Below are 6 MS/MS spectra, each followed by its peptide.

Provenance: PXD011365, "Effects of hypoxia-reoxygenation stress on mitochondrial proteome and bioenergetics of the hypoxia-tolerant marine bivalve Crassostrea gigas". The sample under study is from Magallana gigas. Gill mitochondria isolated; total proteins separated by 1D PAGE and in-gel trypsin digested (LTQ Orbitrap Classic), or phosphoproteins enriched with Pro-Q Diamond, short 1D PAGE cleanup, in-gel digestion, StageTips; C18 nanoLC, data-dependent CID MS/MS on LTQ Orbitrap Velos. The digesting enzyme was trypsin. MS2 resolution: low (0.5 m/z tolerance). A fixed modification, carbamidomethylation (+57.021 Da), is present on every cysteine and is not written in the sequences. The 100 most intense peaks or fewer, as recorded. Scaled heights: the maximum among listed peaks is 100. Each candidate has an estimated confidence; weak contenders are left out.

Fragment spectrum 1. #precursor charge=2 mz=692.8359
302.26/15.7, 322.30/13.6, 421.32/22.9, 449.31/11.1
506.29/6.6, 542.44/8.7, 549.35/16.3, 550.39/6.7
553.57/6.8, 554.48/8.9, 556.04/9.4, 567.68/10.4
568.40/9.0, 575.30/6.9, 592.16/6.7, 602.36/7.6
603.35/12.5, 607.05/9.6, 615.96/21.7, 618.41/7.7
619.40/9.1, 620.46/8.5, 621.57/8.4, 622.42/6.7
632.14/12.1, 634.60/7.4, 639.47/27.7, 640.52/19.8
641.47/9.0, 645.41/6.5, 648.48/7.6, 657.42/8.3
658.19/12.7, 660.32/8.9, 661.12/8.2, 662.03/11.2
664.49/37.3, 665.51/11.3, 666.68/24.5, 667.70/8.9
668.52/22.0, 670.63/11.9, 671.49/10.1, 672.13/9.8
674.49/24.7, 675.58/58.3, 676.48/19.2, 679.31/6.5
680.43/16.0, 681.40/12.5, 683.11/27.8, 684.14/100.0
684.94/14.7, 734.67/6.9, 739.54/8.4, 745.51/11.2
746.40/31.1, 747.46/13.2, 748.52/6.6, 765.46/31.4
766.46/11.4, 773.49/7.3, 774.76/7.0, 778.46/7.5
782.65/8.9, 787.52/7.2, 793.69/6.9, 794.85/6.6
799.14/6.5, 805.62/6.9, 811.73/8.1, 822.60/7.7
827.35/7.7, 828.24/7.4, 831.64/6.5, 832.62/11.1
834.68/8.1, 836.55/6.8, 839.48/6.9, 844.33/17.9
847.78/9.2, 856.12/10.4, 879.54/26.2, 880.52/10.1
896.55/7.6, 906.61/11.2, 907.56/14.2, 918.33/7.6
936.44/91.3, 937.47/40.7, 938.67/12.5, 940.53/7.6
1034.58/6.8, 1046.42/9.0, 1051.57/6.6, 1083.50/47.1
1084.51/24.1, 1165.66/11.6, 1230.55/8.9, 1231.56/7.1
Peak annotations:
302.26,b3
322.30,y2
421.32,a4
449.31,b4
506.29,b5
542.44,y9++
549.35,y4
550.39,y4 iso1
602.36,b6-H2O
603.35,b6-NH3
615.96,y10++
664.49,y5
665.51,y5 iso1
684.14,parent-H2O++
765.46,y6
766.46,y6 iso1
836.55,b8
879.54,y7
880.52,y7 iso1
936.44,y8
937.47,y8 iso1
1083.50,y9
1084.51,y9 iso1
1230.55,y10
1231.56,y10 iso1
First choice: GPFFGNTDNIFR
Probability: 0.99

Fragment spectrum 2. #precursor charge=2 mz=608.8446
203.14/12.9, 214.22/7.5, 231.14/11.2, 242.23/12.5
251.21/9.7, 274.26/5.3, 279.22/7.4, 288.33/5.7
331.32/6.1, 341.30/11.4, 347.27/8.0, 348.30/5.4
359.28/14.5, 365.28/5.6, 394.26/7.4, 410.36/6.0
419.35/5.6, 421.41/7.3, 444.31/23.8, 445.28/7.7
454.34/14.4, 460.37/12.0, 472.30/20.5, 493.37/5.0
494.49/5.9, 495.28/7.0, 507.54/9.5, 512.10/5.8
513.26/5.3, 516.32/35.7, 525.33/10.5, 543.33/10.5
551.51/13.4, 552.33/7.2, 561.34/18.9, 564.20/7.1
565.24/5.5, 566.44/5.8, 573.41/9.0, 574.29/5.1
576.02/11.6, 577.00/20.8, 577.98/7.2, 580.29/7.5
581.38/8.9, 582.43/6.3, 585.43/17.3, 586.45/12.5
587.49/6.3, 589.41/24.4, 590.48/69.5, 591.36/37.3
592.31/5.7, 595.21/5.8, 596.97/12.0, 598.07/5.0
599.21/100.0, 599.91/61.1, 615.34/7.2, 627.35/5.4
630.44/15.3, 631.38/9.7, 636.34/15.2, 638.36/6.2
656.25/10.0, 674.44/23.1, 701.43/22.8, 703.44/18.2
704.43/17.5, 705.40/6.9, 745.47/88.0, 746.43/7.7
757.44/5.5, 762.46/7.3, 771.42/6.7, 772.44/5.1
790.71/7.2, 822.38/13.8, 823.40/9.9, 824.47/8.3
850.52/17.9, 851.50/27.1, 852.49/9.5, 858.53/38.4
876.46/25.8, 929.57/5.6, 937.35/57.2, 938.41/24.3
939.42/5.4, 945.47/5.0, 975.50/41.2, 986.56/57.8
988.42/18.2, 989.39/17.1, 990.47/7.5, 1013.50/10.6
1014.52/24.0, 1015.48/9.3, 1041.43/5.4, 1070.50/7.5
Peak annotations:
203.14,a2
231.14,b2
242.23,y2-H2O
331.32,y3
359.28,b4
444.31,a5
454.34,b5-H2O
460.37,y4
472.30,b5
525.33,b6-H2O
543.33,b6
561.34,y5
599.91,parent-H2O++
638.36,b7-H2O
674.44,y6
745.47,y7
746.43,y7 iso1
757.44,b8
858.53,y8
929.57,y9
986.56,y10
1070.50,b11
First choice: TEGAIAITEALK
Probability: 0.99

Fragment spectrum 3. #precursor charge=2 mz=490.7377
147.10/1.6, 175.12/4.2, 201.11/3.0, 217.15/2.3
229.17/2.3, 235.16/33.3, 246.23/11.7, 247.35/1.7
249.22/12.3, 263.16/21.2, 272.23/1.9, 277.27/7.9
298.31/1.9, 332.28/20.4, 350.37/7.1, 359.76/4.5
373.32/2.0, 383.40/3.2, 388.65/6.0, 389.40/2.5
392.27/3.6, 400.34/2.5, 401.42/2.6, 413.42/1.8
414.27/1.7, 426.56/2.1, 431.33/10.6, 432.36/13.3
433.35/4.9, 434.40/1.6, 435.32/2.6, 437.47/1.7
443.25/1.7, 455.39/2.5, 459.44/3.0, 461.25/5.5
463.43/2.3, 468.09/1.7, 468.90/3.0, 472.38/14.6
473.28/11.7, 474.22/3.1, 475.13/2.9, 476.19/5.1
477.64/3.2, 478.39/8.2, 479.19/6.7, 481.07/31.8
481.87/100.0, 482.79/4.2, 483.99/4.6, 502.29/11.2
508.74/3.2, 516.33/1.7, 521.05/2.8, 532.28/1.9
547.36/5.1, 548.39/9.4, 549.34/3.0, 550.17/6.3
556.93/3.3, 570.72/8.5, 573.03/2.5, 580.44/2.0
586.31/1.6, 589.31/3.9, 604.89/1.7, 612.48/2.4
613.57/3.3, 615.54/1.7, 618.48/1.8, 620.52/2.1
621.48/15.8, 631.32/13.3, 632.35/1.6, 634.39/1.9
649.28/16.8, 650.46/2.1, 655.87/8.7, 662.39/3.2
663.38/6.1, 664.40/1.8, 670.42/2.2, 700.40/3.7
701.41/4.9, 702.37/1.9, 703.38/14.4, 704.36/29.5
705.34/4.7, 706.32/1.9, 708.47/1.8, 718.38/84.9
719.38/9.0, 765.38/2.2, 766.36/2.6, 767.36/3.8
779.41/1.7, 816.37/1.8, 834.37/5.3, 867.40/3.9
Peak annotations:
235.16,a2
263.16,b2
332.28,y3
431.33,y4
461.25,b4-H2O
481.87,parent-H2O++
502.29,y5
550.17,b5
631.32,y6
632.35,y6 iso1
649.28,b6
650.46,b6 iso1
700.40,y7-H2O
701.41,y7-NH3
702.37,y7-NH3 iso1
718.38,y7
719.38,y7 iso1
834.37,b8
First choice: DFSEAVGQK
Probability: 0.99

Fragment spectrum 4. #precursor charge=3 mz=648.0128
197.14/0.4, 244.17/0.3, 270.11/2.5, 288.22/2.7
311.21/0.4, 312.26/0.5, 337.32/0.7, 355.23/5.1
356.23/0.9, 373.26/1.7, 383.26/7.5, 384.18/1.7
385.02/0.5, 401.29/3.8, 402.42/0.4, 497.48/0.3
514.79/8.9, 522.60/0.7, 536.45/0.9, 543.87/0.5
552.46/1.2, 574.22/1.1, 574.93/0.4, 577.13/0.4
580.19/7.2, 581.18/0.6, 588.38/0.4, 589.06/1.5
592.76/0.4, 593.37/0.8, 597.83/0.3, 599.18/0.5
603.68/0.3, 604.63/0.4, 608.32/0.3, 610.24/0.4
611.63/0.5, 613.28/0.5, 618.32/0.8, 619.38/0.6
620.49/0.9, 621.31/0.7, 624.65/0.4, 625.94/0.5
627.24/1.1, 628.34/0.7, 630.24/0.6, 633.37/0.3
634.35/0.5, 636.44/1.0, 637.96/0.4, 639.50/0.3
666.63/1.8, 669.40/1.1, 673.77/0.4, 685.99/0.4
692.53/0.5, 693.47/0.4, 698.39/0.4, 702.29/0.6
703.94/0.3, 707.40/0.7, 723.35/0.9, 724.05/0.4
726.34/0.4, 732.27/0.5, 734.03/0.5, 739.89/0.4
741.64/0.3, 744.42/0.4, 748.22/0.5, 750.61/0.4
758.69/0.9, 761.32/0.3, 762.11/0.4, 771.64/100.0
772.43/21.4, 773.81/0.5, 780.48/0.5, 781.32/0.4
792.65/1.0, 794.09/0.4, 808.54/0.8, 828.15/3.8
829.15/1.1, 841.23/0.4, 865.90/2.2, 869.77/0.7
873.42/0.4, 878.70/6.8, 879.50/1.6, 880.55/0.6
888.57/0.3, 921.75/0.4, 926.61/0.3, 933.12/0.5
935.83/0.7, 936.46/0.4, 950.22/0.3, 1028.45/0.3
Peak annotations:
270.11,b3-H2O
288.22,b3
383.26,b4-H2O
384.18,b4-H2O iso1
401.29,b4
402.42,b4 iso1
514.79,y12+++
771.64,y12++
828.15,y13++
878.70,y14++
First choice: ADTIPIFLCEIPHLFR
Probability: 0.90

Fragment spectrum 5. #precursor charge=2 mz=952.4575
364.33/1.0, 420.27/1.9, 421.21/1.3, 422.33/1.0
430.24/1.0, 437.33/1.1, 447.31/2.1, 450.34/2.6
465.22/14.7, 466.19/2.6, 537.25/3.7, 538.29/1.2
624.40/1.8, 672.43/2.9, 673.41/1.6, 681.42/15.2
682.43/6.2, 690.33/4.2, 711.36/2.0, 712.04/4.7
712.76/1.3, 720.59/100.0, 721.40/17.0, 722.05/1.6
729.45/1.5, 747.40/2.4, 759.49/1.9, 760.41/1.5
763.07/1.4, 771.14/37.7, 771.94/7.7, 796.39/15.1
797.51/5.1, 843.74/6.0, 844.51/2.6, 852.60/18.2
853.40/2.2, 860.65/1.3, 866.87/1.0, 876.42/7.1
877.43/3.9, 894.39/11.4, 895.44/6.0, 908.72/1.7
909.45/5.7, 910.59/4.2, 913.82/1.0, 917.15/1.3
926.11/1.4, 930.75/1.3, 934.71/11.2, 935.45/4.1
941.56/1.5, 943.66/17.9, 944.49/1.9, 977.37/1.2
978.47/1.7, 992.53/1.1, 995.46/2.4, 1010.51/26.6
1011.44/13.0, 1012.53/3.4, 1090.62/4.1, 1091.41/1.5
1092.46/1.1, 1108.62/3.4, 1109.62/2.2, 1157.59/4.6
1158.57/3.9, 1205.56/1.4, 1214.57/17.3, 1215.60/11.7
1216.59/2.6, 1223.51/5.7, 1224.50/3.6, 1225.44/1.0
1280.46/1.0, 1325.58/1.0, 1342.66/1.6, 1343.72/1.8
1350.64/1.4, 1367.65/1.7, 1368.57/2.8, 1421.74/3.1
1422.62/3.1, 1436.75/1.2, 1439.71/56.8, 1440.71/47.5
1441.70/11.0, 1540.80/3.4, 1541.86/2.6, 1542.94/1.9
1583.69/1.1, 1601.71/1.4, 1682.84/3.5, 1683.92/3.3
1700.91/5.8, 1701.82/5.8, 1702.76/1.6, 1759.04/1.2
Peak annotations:
447.31,b4-H2O
450.34,y4
465.22,b4
466.19,b4 iso1
537.25,y5
538.29,y5 iso1
681.42,y7
682.43,y7 iso1
690.33,b6
720.59,y14++
747.40,b7
771.14,y15++
796.39,y8
797.51,y8 iso1
852.60,y16++
876.42,b8-H2O
894.39,b8
895.44,b8 iso1
909.45,y9
910.59,y9 iso1
943.66,parent-H2O++
995.46,b9
1010.51,y10
1011.44,y10 iso1
1090.62,b10-H2O
1108.62,b10
1109.62,b10 iso1
1157.59,y11
1158.57,y11 iso1
1214.57,y12
1215.60,y12 iso1
1223.51,b11
1224.50,b11 iso1
1367.65,b13
1421.74,y14-H2O
1422.62,y14-NH3
1439.71,y14
1440.71,y14 iso1
1540.80,y15
1541.86,y15 iso1
1601.71,b15
1682.84,b16-H2O
1683.92,b16-H2O iso1
1700.91,b16
1701.82,b16 iso1
First choice: AEYTPQGFTLDGSSFVGK
Probability: 0.99

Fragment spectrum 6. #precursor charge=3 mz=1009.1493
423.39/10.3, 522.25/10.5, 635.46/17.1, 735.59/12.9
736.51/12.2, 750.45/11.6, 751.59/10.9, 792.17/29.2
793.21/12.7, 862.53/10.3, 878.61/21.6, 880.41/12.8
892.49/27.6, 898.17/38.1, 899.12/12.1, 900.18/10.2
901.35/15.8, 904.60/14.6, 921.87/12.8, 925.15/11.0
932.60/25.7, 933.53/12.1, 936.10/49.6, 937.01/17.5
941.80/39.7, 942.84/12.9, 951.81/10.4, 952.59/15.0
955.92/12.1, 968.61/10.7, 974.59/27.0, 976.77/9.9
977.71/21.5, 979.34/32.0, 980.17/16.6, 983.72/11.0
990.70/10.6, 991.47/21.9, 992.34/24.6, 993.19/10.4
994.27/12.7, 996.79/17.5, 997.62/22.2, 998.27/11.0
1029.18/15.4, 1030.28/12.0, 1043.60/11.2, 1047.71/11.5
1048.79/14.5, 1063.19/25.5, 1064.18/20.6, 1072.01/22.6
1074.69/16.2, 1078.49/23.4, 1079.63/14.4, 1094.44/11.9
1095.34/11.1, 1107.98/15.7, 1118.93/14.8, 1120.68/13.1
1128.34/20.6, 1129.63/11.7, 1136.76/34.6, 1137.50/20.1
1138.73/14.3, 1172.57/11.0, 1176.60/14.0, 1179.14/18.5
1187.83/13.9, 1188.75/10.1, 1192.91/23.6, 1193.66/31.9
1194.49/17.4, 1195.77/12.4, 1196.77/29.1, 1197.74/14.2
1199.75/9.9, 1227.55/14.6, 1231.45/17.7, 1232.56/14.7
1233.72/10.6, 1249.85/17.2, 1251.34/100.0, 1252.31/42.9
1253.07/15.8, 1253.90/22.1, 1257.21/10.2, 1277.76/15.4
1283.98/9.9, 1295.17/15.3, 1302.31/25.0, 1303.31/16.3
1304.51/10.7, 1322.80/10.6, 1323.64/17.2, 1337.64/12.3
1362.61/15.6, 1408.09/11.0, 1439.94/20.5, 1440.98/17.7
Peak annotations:
522.25,y4
635.46,y5
735.59,y12++
750.45,y6
792.17,y13++
878.61,y7
898.17,y15++
901.35,b7
936.10,y23+++
941.80,y16++
974.59,b16++ or y8-NH3
991.47,y8
1063.19,y18++
1074.69,b18++
1078.49,y9
1079.63,y9 iso1
1136.76,y19++
1193.66,y10
1194.49,y10 iso1
1231.45,b10
1232.56,b10 iso1
1302.31,b22++
1322.80,y11
1337.64,y22++
First choice: GYMCELFDKSPDLFEDSLKDLVFEK
Probability: 0.99